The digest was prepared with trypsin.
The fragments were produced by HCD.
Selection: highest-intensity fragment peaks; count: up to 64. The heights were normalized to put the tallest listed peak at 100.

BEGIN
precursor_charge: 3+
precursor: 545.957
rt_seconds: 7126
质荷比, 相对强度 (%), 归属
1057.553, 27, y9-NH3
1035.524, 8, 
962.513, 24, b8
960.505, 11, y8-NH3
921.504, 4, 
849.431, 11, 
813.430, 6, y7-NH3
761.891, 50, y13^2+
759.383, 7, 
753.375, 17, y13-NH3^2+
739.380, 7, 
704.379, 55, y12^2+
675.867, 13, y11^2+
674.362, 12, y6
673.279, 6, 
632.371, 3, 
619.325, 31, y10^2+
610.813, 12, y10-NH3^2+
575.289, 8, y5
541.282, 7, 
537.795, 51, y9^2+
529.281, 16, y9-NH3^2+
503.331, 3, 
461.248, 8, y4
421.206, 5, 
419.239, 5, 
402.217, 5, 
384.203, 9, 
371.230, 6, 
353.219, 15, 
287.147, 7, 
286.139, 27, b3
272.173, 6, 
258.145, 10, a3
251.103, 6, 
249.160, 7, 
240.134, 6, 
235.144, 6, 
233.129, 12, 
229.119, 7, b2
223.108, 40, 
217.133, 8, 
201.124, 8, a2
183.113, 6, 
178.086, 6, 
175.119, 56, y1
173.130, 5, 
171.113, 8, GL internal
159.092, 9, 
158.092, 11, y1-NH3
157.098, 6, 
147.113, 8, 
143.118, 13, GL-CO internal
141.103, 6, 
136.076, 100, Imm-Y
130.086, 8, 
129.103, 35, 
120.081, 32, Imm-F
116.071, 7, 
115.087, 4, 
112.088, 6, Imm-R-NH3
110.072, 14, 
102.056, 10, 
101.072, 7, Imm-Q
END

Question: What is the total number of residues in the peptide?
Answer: 14 residues in total.

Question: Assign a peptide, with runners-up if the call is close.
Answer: LN(deam)GLYPFRVNSAQR [secure]